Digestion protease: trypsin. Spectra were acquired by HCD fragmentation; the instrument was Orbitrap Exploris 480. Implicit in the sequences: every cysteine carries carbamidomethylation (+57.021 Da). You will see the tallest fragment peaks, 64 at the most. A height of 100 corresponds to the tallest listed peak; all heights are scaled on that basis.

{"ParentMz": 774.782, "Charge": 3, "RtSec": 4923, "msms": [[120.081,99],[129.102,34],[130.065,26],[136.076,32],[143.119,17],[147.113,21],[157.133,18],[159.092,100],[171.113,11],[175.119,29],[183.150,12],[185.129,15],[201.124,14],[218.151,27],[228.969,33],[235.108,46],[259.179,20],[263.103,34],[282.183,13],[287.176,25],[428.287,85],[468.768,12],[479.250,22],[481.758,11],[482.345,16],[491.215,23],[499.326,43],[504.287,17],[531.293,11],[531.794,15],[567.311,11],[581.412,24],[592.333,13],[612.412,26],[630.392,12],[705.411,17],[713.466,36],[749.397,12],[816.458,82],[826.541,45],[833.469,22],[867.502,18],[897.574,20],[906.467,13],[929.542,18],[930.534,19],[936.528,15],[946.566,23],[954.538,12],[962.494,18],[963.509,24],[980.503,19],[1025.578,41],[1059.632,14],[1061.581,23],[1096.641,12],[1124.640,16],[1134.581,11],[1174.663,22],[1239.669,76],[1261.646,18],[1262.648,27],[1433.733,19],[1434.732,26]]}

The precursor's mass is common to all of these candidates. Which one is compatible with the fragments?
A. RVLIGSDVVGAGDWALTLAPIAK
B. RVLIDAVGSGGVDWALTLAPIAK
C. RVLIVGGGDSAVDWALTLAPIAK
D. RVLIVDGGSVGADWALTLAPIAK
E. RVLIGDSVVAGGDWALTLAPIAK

C, which is RVLIVGGGDSAVDWALTLAPIAK.

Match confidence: 90%
Matched peaks: 120.081 [b2-NH3++], 129.102 [y1-H2O], 143.119 [int. AV-CO], 147.113 [y1], 157.133 [int. AL-CO], 159.092 [imm W], 171.113 [int. AV], 185.129 [int. AL], 201.124 [y2-NH3], 218.151 [y2], 282.183 [int. LAP], 428.287 [y4], 468.768 [b10-H2O++], 482.345 [b4], 499.326 [y5], 504.287 [b11-H2O++], 581.412 [b5], 612.412 [y6], 713.466 [y7], 826.541 [y8], 867.502 [b9], 897.574 [y9], 936.528 [b10-H2O], 954.538 [b10], 1025.578 [b11], 1124.640 [b12], 1239.669 [b13]